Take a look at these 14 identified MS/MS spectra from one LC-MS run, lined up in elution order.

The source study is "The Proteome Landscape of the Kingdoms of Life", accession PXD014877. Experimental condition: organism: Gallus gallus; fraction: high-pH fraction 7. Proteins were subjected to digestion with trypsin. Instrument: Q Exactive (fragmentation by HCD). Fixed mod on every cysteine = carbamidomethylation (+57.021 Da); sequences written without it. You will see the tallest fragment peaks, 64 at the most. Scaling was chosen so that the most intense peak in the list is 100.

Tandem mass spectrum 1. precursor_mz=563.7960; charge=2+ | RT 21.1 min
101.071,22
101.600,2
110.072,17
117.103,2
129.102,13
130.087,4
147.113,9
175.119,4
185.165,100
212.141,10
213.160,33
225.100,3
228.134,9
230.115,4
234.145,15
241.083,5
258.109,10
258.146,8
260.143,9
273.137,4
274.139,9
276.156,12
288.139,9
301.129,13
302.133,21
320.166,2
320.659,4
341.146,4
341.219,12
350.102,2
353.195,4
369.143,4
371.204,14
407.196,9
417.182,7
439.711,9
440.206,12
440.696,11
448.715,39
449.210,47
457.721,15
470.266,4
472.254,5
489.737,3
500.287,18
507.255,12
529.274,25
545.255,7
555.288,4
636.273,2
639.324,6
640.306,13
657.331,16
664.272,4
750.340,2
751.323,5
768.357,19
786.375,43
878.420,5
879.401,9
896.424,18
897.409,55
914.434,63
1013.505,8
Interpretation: LVQEQGTHSK
P(correct): 0.99
Identified fragments: 185.165: a2, 914.434: y8, 897.409: y8-NH3, 449.210: y8-NH3++, 786.375: y7, 448.715: y8-H2O++, 213.160: b2, 529.274: y5, 101.071: Q immonium, 768.357: y7-H2O, 896.424: y8-H2O, 110.072: H immonium, 657.331: y6, 457.721: y8++, 234.145: y2, 371.204: y3, 640.306: y6-NH3, 129.102: y1-H2O, 341.219: b3, 507.255: y9++, 258.109: QE internal, 147.113: y1, 228.134: VQ internal, 1013.505: y9, 639.324: y6-H2O, 472.254: y4, 230.115: QE-CO internal, 353.195: y3-H2O, 130.087: y1-NH3, 320.659: y6-NH3++, 470.266: b4, 555.288: prec-NH3++, 225.100: HS internal, 320.166: y6-H2O++

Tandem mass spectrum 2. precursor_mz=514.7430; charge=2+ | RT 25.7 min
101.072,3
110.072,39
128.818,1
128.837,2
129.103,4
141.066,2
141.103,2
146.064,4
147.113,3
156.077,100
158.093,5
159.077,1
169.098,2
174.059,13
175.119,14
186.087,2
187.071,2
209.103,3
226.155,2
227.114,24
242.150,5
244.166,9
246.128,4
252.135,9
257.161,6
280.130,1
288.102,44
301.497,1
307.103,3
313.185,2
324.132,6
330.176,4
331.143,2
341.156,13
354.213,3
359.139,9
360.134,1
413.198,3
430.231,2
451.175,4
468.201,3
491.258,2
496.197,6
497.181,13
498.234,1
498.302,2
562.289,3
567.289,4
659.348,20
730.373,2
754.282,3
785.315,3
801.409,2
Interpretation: ADQFHGEPK
P(correct): 0.99
Identified fragments: 110.072: H immonium, 244.166: y2, 129.103: y1-H2O, 567.289: y5, 147.113: y1, 101.072: Q immonium, 785.315: b7, 430.231: y4, 187.071: b2, 226.155: y2-H2O, 159.077: a2

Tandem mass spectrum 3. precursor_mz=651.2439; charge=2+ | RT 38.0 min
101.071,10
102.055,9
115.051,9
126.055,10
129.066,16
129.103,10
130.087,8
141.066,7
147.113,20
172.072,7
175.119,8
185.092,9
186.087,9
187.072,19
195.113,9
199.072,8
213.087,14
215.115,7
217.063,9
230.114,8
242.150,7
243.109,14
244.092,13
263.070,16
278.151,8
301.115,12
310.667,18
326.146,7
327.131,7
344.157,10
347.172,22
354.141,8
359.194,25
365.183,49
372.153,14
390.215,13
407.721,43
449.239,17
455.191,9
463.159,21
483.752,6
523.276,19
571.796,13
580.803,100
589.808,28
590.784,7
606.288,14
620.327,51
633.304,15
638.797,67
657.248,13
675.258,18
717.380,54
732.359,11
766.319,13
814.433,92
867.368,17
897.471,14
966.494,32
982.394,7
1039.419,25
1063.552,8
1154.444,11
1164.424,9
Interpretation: M[Oxidation]DGDTCSEGWK
P(correct): 0.90
Identified fragments: 1039.419: y9, 147.113: y1, 867.368: y7, 263.070: b2, 606.288: y5, 766.319: y6, 390.215: y3, 1154.444: y10, 129.103: y1-H2O, 102.055: E immonium, 130.087: y1-NH3, 199.072: b2-CH4SO, 982.394: y8

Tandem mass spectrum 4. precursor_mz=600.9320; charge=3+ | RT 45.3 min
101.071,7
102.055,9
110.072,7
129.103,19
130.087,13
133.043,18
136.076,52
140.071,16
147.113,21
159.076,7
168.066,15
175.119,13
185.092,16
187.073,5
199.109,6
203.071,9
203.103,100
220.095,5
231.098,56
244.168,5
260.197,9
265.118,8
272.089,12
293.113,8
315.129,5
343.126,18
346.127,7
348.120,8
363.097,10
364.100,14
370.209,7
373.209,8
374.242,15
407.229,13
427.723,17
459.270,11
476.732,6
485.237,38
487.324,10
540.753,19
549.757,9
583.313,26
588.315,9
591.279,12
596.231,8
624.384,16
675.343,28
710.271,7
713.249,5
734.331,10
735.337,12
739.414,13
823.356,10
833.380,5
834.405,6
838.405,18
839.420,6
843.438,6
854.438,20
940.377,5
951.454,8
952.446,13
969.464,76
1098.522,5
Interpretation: YEEANNNQYSEGVQR
P(correct): 0.98
Identified fragments: 136.076: Y immonium, 675.343: y6, 540.753: y9++, 838.405: y7, 175.119: y1, 459.270: y4, 102.055: E immonium, 588.315: y5, 293.113: b2, 265.118: a2, 101.071: Q immonium

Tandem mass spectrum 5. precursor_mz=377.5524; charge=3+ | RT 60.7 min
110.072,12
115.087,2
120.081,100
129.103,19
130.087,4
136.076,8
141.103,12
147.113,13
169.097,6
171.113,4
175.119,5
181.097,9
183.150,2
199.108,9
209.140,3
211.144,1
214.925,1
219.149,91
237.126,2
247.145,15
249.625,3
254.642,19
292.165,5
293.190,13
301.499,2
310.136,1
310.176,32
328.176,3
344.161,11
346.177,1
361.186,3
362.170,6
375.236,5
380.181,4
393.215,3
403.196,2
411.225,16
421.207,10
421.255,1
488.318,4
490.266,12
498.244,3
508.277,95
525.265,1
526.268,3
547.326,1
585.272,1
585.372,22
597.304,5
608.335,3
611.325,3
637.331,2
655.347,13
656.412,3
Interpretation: HVLAVLHADR
P(correct): 0.90
Identified fragments: 110.072: H immonium, 344.161: y3-NH3, 181.097: y3++, 175.119: y1, 498.244: y4, 209.140: a2, 611.325: y5, 361.186: y3, 249.625: y4++, 421.255: b4

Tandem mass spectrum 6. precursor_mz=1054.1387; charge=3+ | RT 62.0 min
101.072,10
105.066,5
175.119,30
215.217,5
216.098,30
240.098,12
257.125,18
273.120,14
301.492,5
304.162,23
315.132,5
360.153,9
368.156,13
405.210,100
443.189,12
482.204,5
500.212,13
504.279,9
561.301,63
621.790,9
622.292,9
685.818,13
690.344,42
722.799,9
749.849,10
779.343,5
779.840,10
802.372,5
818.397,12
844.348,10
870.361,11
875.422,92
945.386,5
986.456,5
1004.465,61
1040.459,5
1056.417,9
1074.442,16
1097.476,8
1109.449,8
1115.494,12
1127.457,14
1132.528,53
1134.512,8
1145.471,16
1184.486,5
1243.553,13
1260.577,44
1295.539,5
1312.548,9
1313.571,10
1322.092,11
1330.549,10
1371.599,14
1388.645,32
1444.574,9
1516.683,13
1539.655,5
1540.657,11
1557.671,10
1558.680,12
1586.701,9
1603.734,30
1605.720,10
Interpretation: SQGSTGPGGDTEAGQNLSQQQQEGQEGVTER
P(correct): 0.99
Identified fragments: 405.210: y3, 875.422: y8, 561.301: y5, 1004.465: y9, 1132.528: y10, 1260.577: y11, 690.344: y6, 1388.645: y12, 175.119: y1, 216.098: b2, 1603.734: y14, 304.162: y2, 257.125: QQ internal, 1074.442: b12, 1145.471: b13, 1127.457: b13-H2O, 1371.599: y12-NH3, 273.120: b3, 685.818: y12-H2O++, 1516.683: y13, 500.212: b6-H2O, 1243.553: y11-NH3, 818.397: y7, 1115.494: y10-NH3, 1558.680: b17 isotope, 443.189: b5-H2O, 1540.657: b17-NH3, 1322.092: y25++, 1330.549: b15, 844.348: b10, 1313.571: y25-NH3++, 101.072: Q immonium, 749.849: y13-H2O++, 1557.671: b17, 1444.574: b16, 1056.417: b12-H2O, 1312.548: b15-H2O, 1586.701: y14-NH3, 504.279: y4, 622.292: y11-NH3++, 621.790: y11-H2O++, 360.153: b4, 802.372: y14++, 945.386: b11, 1184.486: b14-H2O, 1539.655: b17-H2O, 315.132: QEG internal, 986.456: y9-H2O

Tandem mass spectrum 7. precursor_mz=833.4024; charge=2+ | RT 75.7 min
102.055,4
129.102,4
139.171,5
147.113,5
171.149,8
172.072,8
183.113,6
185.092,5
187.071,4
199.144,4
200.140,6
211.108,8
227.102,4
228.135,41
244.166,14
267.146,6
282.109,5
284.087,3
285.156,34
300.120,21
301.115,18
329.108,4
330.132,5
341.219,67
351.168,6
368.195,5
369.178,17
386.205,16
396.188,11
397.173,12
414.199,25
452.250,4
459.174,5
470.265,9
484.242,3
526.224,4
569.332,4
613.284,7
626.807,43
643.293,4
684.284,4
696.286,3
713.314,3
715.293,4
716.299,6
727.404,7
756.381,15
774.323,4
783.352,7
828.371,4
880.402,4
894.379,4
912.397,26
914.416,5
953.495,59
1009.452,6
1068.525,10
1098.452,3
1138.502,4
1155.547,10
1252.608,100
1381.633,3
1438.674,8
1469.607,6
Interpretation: LNGEPSDPESAVEPPK
P(correct): 0.99
Identified fragments: 1252.608: y12, 341.219: y3, 953.495: y9, 626.807: y12++, 228.135: b2, 285.156: b3, 414.199: b4, 300.120: PSD internal, 301.115: NGE internal, 386.205: a4, 244.166: y2, 397.173: b4-NH3, 396.188: b4-H2O, 1155.547: y11, 1068.525: y10, 470.265: y4, 172.072: NG internal, 1438.674: y14, 211.108: b2-NH3, 727.404: y7, 613.284: PESAVE internal, 267.146: b3-H2O, 200.140: a2, 282.109: PSD-H2O internal, 185.092: PS internal, 147.113: y1, 102.055: E immonium, 187.071: GE internal, 452.250: y4-H2O, 227.102: EP internal, 129.102: y1-H2O, 569.332: y5, 484.242: PESAV internal, 713.314: b7, 696.286: b7-NH3

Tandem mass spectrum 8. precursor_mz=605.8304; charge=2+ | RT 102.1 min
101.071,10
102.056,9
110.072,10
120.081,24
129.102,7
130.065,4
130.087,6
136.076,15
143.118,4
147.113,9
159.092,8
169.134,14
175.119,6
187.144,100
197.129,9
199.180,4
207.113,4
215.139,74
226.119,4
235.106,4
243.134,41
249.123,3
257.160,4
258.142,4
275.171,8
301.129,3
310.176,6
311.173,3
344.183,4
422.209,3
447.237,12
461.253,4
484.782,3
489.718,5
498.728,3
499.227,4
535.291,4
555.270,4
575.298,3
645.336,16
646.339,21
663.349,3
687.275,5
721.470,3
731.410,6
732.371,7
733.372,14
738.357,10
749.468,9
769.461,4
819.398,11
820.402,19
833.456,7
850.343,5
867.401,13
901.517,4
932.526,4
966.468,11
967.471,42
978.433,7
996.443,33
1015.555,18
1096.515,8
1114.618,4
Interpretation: TLYGLQLM[Oxidation]QK
P(correct): 0.99
Identified fragments: 187.144: a2, 215.139: b2, 136.076: Y immonium, 101.071: Q immonium, 147.113: y1, 197.129: b2-H2O, 275.171: y2, 833.456: y7, 129.102: y1-H2O, 130.087: y1-NH3, 932.526: y8-CH4SO, 258.142: y2-NH3, 535.291: y4, 769.461: y7-CH4SO, 257.160: y2-H2O, 663.349: y5, 422.209: y3
Probably co-isolated: LEFSSPSWQK, charge 2, m/z 604.80; its peaks: 243.134: b2, 461.253: y3, 645.336: y5, 732.371: y6, 819.398: y7, 966.468: y8

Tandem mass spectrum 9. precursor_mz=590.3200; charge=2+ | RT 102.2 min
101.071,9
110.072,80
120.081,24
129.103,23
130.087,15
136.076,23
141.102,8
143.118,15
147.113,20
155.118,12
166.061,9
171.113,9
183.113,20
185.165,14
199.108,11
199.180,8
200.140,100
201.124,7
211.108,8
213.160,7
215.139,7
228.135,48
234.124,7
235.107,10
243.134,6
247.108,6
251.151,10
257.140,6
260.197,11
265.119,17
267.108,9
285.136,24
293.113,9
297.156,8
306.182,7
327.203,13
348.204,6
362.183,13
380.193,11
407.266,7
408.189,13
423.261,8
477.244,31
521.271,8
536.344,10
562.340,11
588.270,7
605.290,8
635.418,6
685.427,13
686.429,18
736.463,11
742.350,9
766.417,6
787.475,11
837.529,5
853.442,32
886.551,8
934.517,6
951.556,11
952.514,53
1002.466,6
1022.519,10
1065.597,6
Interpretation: NIVSNSSAFLK
P(correct): 0.99
Identified fragments: 200.140: a2, 952.514: y9, 228.135: b2, 853.442: y8, 120.081: F immonium, 129.103: y1-H2O, 147.113: y1, 130.087: y1-NH3, 327.203: b3, 260.197: y2, 211.108: b2-NH3, 407.266: y3, 1065.597: y10, 766.417: y7
Probably co-isolated: LNNTTVLYLK, charge 2, m/z 589.84; its peaks: 423.261: y3, 536.344: y4, 635.418: y5, 736.463: y6, 951.556: y8

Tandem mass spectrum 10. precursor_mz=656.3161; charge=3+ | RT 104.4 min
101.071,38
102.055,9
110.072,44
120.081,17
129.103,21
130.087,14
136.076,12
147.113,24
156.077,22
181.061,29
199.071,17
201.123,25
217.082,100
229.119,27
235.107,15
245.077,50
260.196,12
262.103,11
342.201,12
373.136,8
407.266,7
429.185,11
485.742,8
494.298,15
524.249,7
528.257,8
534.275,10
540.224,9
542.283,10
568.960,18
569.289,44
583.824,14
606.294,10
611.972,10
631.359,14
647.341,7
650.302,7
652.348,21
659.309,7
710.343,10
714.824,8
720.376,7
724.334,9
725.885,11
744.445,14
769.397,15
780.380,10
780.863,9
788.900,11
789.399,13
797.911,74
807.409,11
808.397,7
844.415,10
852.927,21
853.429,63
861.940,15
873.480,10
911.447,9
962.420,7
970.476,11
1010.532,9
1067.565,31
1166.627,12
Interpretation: DEQGSFHVGHELHSFLK
P(correct): 0.99
Identified fragments: 217.082: a2, 797.911: y14++, 853.429: y15-NH3++, 245.077: b2, 110.072: H immonium, 101.071: Q immonium, 1067.565: y9, 147.113: y1, 852.927: y15-H2O++, 652.348: y11++, 129.103: y1-H2O, 120.081: F immonium, 494.298: y4, 861.940: y15++, 235.107: SF internal, 769.397: y13++, 744.445: y6, 631.359: y5, 583.824: y10++, 130.087: y1-NH3, 789.399: y14-NH3++, 260.196: y2, 1166.627: y10, 788.900: y14-H2O++, 725.885: y12++, 873.480: y7, 102.055: E immonium, 1010.532: y8, 373.136: b3, 407.266: y3

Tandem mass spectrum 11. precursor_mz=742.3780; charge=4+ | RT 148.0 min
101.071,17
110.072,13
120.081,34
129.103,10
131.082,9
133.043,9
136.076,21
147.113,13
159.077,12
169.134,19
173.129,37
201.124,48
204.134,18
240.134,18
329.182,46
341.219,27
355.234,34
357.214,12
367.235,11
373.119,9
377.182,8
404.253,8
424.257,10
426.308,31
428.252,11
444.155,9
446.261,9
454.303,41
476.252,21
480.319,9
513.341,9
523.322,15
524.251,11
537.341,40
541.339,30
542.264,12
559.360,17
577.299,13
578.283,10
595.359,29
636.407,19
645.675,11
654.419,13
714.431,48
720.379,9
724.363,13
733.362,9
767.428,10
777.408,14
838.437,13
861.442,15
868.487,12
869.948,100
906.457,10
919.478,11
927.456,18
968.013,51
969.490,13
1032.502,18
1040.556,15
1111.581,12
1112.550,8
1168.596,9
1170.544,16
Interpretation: GTVGTLLM[Oxidation]ENPVGQNGLTYHGLLHETAK
P(correct): 0.90
Identified fragments: 869.948: y16++, 968.013: y18++, 201.124: y2-NH3, 136.076: Y immonium, 1032.502: b10, 240.134: b3-H2O, 101.071: Q immonium, 861.442: y16-NH3++, 777.408: y14++, 147.113: y1, 110.072: H immonium, 868.487: y8, 159.077: b2, 919.478: y17++, 645.675: y18+++, 129.103: y1-H2O, 1168.596: y10, 131.082: a2, 720.379: y13++

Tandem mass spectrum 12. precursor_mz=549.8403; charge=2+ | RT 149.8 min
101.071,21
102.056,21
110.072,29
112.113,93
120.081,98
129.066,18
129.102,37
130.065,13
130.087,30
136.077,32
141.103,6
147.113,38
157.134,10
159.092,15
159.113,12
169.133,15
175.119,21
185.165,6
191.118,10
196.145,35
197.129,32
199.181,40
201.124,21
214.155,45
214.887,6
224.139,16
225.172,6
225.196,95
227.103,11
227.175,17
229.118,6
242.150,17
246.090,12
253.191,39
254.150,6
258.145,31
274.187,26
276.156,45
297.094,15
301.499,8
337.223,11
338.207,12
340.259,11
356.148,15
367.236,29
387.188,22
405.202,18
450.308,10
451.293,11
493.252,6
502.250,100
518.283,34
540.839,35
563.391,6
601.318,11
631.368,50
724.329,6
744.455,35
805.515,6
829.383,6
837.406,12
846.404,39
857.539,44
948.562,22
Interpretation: QILLLLEEK
P(correct): 0.99
Identified fragments: 631.368: y5, 276.156: y2, 214.155: a2, 857.539: y7, 147.113: y1, 129.102: y1-H2O, 744.455: y6, 540.839: prec-H2O++, 518.283: y4, 258.145: y2-H2O, 130.087: y1-NH3, 387.188: y3-H2O, 101.071: a1, 102.056: E immonium, 405.202: y3, 242.150: b2, 224.139: b2-H2O, 338.207: b3-NH3, 451.293: b4-NH3, 340.259: ILL internal, 337.223: b3-H2O, 450.308: b4-H2O, 563.391: b5-H2O, 805.515: b7-H2O

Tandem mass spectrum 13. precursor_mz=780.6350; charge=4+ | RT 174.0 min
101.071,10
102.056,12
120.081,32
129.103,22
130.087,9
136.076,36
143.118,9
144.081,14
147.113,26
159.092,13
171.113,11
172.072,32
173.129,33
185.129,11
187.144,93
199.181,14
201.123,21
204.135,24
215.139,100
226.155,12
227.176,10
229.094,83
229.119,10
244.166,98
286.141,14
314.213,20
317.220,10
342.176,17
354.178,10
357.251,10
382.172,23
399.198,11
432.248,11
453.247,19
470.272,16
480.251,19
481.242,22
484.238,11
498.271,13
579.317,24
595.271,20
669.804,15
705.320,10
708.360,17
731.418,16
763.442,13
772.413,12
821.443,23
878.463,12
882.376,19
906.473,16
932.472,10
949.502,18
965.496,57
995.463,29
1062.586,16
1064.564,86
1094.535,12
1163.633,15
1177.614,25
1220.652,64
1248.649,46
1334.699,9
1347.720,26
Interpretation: ADVIHACDIVEDAAIAYGYNNIQM[Oxidation]VIPK
P(correct): 0.90
Identified fragments: 244.166: y2, 136.076: Y immonium, 995.463: b9, 147.113: y1, 129.103: y1-H2O, 882.376: b8, 731.418: y6, 669.804: b12++, 286.141: b3, 1094.535: b10, 102.056: E immonium, 226.155: y2-H2O, 101.071: Q immonium, 357.251: y3, 705.320: b13++, 130.087: y1-NH3
Probably co-isolated: NGGLGVVSDAIFDLGK, charge 2, m/z 781.42; its peaks: 172.072: b2, 204.135: y2, 229.094: b3, 317.220: y3, 342.176: b4, 399.198: b5, 432.248: y4, 498.271: b6, 579.317: y5, 878.463: y8, 965.496: y9, 1064.564: y10, 1163.633: y11, 1220.652: y12

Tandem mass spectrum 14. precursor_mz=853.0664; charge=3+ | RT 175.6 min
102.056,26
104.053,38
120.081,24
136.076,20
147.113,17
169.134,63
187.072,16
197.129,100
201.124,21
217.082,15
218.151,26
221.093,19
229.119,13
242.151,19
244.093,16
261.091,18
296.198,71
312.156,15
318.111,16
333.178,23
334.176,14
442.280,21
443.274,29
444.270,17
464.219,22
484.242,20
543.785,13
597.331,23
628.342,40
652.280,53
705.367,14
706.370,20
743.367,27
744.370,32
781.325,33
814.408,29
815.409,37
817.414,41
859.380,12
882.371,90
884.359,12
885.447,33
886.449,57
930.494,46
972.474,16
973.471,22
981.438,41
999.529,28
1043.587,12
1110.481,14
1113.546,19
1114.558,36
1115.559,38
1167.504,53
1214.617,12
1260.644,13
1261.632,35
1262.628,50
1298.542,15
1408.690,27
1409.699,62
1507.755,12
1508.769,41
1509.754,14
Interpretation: YGLPDSLAILSEMGEVTEGMMDAK
P(correct): 0.99
Identified fragments: 882.371: y8, 1167.504: y11, 652.280: y6, 930.494: b9, 817.414: b8, 981.438: y9, 104.053: M immonium, 781.325: y7, 102.056: E immonium, 218.151: y2, 333.178: y3, 464.219: y4, 201.124: y2-NH3, 136.076: Y immonium, 484.242: PDSLA internal, 221.093: b2, 147.113: y1, 318.111: EMG internal, 1298.542: y12, 334.176: b3, 1110.481: y10, 1043.587: b10